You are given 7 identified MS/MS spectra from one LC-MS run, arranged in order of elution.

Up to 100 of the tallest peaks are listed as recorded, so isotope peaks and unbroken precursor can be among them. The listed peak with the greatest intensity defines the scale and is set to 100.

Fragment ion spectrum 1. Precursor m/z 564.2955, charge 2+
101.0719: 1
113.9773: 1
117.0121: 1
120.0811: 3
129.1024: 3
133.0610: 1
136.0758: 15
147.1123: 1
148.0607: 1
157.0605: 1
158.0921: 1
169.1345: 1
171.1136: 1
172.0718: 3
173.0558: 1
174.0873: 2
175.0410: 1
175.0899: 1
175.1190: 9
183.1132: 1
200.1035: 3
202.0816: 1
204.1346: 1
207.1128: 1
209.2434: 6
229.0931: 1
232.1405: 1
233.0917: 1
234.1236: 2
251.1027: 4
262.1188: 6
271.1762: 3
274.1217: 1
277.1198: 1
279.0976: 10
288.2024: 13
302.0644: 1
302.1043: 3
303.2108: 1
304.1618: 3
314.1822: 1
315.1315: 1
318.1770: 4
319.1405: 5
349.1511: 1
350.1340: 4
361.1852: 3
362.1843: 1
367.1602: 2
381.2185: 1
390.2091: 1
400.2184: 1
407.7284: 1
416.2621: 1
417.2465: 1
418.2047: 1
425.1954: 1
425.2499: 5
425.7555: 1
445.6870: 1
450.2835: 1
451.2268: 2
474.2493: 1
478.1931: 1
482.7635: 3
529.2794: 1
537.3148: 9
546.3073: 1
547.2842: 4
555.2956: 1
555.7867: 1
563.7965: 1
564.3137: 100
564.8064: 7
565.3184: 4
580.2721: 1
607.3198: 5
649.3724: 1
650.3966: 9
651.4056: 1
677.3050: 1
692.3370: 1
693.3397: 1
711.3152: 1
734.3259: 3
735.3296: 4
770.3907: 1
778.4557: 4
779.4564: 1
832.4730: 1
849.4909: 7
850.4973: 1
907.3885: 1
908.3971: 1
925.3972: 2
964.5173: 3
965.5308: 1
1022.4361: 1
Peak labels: 101.0719 Q immonium, 120.0811 F immonium, 136.0758 Y immonium, 158.0921 y_1-NH3, 175.1190 y_1, 200.1035 internal AQ, 251.1027 a_2, 279.0976 b_2, 303.2108 y_2, 315.1315 internal DAQ, 350.1340 b_3, 381.2185 y_6-NH3²⁺, 400.2184 internal AQLS, 425.2499 y_7²⁺, 425.7555 y_7²⁺+i, 450.2835 y_3, 474.2493 y_8-NH3²⁺, 478.1931 b_4, 482.7635 y_8²⁺, 537.3148 y_4, 555.2956 p-H2O²⁺, 555.7867 p-NH3²⁺, 650.3966 y_5, 651.4056 y_5+i, 778.4557 y_6, 779.4564 y_6+i, 832.4730 y_7-NH3, 849.4909 y_7, 850.4973 y_7+i, 964.5173 y_8
Candidates:
- YDAQLSFKR | 99%
Precursor mass error: -0.6 ppm
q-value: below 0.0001
Organism: Liquorilactobacillus hordei
Neutral mass: 1126.576 Da

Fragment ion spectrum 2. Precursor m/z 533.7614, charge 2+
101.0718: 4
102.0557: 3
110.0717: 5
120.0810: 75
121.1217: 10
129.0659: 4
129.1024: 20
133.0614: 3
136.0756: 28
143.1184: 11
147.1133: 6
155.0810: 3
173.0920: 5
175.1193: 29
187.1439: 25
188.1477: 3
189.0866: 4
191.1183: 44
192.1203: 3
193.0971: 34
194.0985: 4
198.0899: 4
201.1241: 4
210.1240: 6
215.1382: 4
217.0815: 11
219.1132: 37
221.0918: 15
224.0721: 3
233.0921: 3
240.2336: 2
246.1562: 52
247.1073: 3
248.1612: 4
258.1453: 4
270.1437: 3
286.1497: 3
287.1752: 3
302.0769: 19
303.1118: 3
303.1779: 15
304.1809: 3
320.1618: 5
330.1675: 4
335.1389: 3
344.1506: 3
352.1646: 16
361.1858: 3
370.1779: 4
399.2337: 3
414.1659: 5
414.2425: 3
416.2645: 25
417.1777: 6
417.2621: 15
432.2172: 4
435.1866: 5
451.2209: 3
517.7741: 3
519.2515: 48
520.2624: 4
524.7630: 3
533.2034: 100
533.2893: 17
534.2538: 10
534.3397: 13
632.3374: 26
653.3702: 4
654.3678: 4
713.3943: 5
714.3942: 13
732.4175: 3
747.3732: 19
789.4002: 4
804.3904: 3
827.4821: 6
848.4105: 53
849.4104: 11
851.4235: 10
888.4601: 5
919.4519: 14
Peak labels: 120.0810 F immonium, 155.0810 internal AT-H2O, 173.0920 internal AT, 175.1193 y_1, 189.0866 internal TD-CO, 191.1183 a_2, 192.1203 a_2+i, 201.1241 internal IS, 217.0815 internal TD, 219.1132 b_2, 246.1562 y_2, 320.1618 b_3, 330.1675 internal TDI, 344.1506 y_3-NH3, 361.1858 y_3, 417.1777 b_4-H2O, 432.2172 y_4, 435.1866 b_4, 451.2209 y_9-H2O²⁺, 519.2515 y_5, 524.7630 p-H2O²⁺, 632.3374 y_6, 747.3732 y_7, 848.4105 y_8, 849.4104 y_8+i, 919.4519 y_9
Candidates:
- FATDISADAR | 99%
Precursor mass error: -0.8 ppm
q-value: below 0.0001
Organism: Liquorilactobacillus hordei
Neutral mass: 1065.508 Da

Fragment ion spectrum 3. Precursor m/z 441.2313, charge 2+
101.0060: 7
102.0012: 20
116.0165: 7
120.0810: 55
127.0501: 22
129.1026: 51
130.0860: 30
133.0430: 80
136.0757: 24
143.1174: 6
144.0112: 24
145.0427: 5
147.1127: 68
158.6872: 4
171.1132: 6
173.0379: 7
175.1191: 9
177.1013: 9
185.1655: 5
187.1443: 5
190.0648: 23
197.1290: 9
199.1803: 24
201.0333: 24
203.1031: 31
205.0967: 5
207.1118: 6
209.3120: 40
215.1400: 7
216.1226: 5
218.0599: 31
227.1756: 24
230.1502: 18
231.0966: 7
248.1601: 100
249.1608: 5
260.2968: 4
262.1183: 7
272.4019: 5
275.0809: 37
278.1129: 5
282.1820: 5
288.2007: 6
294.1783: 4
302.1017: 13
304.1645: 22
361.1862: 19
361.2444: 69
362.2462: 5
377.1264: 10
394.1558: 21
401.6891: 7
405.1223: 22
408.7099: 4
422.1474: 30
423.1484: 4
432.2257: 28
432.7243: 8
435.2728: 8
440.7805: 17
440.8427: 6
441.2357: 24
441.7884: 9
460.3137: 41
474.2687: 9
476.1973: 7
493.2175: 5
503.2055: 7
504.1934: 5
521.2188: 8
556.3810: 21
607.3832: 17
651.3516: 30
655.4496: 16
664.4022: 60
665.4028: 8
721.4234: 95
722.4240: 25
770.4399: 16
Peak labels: 120.0810 F immonium, 129.1026 y_1-H2O, 130.0860 y_1-NH3, 133.0430 a_1, 147.1127 y_1, 177.1013 internal GF-CO, 187.1443 internal LT-CO, 190.0648 a_2, 197.1290 internal LT-H2O, 205.0967 internal GF, 215.1400 internal LT, 218.0599 b_2, 230.1502 y_2-H2O, 248.1601 y_2, 249.1608 y_2+i, 262.1183 internal GGF, 275.0809 b_3, 304.1645 internal GFV, 361.1862 internal GGFV, 361.2444 y_3, 362.2462 y_3+i, 394.1558 a_4, 422.1474 b_4, 423.1484 b_4+i, 432.2257 p-H2O²⁺, 432.7243 p-H2O²⁺+i, 460.3137 y_4, 503.2055 b_5-H2O, 521.2188 b_5, 607.3832 y_5, 664.4022 y_6, 665.4028 y_6+i, 721.4234 y_7, 722.4240 y_7+i
Candidates:
- C(cam)GGFVLTK | 99%
Precursor mass error: +0.4 ppm
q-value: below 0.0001
Organism: Liquorilactobacillus hordei
Neutral mass: 880.448 Da

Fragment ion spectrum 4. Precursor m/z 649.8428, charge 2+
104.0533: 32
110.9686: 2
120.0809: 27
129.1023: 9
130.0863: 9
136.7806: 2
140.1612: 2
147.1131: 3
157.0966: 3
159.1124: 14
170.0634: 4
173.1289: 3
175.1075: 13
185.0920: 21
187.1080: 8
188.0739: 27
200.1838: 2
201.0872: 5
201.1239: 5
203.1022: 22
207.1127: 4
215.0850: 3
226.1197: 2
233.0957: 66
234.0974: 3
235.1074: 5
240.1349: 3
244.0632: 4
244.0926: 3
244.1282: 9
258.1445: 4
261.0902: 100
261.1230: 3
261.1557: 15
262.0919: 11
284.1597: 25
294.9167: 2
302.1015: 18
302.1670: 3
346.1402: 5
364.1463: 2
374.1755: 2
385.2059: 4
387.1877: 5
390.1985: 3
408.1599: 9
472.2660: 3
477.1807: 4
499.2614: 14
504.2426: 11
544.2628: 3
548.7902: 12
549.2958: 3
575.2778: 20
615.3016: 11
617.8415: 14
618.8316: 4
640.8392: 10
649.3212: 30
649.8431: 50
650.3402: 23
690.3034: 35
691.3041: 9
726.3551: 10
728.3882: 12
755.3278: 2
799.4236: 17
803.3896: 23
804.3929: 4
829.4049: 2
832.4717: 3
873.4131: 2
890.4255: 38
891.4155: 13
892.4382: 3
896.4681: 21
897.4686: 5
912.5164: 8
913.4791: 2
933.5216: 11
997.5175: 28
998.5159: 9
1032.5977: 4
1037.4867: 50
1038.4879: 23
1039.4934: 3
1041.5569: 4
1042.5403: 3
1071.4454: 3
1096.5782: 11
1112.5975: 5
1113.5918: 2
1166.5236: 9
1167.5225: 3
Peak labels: 104.0533 M immonium, 159.1124 a_2, 187.1080 b_2, 240.1349 b_3-H2O, 258.1445 b_3, 387.1877 b_4, 544.2628 y_4, 615.3016 y_5, 640.8392 p-H2O²⁺, 728.3882 y_6, 799.4236 y_7, 912.5164 y_8, 1041.5569 y_9, 1112.5975 y_10, 1113.5918 y_10+i
Candidates:
- SVAELALAHTMR | 90%
Precursor mass error: -7.9 ppm
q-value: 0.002
Organism: Liquorilactobacillus hordei
Neutral mass: 1297.671 Da
Probable second peptide in the scan: MEFSLDANENK (2+), giving 147.1131 y_1, 261.0902 b_2, 261.1557 y_2, 390.1985 y_3, 408.1599 b_3, 504.2426 y_4, 575.2778 y_5, 690.3034 y_6, 803.3896 y_7, 890.4255 y_8, 1037.4867 y_9

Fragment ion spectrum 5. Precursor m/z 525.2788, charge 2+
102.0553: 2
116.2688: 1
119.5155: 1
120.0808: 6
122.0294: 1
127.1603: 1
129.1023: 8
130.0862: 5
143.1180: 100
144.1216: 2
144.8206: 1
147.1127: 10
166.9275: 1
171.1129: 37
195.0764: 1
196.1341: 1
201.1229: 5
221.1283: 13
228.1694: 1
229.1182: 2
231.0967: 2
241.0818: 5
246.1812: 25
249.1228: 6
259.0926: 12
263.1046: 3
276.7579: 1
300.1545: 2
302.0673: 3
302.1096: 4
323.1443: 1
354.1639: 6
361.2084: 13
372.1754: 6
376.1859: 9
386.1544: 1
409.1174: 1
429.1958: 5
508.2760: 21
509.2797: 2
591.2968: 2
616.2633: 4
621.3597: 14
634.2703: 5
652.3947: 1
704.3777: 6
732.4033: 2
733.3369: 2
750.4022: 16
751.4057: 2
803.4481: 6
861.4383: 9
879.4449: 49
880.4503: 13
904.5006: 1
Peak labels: 102.0553 E immonium, 120.0808 F immonium, 129.1023 y_1-H2O, 130.0862 y_1-NH3, 143.1180 a_2, 144.1216 a_2+i, 147.1127 y_1, 171.1129 b_2, 201.1229 internal VE-CO, 228.1694 y_2-H2O, 229.1182 internal VE, 231.0967 internal EE-CO, 241.0818 internal EE-H2O, 246.1812 y_2, 259.0926 internal EE, 263.1046 internal FD, 300.1545 b_3, 354.1639 internal EEI-H2O, 361.2084 y_3, 372.1754 internal EEI, 376.1859 internal IFD, 429.1958 b_4, 508.2760 y_4, 509.2797 y_4+i, 621.3597 y_5, 750.4022 y_6, 751.4057 y_6+i, 861.4383 y_7-H2O, 879.4449 y_7, 880.4503 y_7+i
Candidates:
- AVEEIFDVK | 99%
Precursor mass error: -1.0 ppm
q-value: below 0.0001
Organism: Liquorilactobacillus hordei
Neutral mass: 1048.543 Da

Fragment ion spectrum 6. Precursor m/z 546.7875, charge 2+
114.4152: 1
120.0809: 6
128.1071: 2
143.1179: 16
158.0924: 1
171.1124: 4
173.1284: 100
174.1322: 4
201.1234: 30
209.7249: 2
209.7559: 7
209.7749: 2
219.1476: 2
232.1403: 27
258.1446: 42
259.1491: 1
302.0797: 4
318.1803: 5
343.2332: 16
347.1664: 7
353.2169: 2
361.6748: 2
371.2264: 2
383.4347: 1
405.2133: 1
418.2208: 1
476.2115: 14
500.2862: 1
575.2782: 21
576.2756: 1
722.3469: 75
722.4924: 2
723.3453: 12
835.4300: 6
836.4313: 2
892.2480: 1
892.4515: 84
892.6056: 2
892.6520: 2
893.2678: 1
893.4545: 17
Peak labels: 120.0809 F immonium, 143.1179 internal IG-CO, 158.0924 y_1-NH3, 171.1124 internal IG, 173.1284 a_2, 174.1322 a_2+i, 201.1234 b_2, 232.1403 y_2, 258.1446 b_3, 259.1491 b_3+i, 318.1803 internal GIF, 343.2332 a_4, 347.1664 y_3, 353.2169 b_4-H2O, 361.6748 y_6²⁺, 371.2264 b_4, 418.2208 y_7²⁺, 476.2115 y_4, 500.2862 b_5-H2O, 575.2782 y_5, 722.3469 y_6, 723.3453 y_6+i, 835.4300 y_7, 836.4313 y_7+i, 892.4515 y_8
Candidates:
- SIGIFVEDGR | 99%
Precursor mass error: -0.6 ppm
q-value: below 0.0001
Organism: Liquorilactobacillus hordei
Neutral mass: 1091.560 Da

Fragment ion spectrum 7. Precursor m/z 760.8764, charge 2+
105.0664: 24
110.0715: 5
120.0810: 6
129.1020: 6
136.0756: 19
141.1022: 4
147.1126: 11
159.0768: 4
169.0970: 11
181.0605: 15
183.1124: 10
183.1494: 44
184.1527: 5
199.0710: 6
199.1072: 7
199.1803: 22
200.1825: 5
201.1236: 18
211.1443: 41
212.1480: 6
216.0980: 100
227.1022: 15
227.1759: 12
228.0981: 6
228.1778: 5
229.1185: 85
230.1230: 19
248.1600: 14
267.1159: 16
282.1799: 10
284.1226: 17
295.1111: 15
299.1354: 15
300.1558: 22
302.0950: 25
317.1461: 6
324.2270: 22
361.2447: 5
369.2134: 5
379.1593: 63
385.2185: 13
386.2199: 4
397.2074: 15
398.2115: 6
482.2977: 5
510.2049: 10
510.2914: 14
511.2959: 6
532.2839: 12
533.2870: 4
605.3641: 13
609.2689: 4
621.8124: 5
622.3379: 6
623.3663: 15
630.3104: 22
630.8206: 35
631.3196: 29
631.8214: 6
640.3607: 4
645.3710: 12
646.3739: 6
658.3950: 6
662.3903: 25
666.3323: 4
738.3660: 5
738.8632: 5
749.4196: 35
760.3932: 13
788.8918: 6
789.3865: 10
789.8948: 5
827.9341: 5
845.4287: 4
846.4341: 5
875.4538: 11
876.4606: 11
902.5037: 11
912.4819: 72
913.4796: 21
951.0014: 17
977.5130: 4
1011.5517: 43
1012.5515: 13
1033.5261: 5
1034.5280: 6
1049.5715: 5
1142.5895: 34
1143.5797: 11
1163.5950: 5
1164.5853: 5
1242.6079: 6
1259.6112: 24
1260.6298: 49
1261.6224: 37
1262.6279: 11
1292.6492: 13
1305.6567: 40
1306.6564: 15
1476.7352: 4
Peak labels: 120.0810 F immonium, 129.1020 y_1-H2O, 136.0756 Y immonium, 147.1126 y_1, 199.0710 b_2-NH3, 216.0980 b_2, 361.2447 y_3, 379.1593 b_3, 510.2049 b_4, 605.3641 y_5, 609.2689 b_5, 662.3903 y_6, 749.4196 y_7, 912.4819 y_8, 913.4796 y_8+i, 1011.5517 y_9, 1012.5515 y_9+i, 1142.5895 y_10, 1305.6567 y_11, 1306.6564 y_11+i
Candidates:
- SQYMVYSGPFTIK | 98%
Precursor mass error: +0.1 ppm
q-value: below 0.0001
Organism: Liquorilactobacillus hordei
Neutral mass: 1519.738 Da

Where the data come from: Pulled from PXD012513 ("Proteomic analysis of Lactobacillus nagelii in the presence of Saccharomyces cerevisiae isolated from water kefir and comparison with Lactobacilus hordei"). The sample: organism: Liquorilactobacillus hordei; strain: TMW 1.1822; material: whole culture cells; treatment: none (single culture); time: 10 hour; medium: water kefir medium. Protein digestion was performed with trypsin. Instrument: Q Exactive HF; fragmentation: HCD.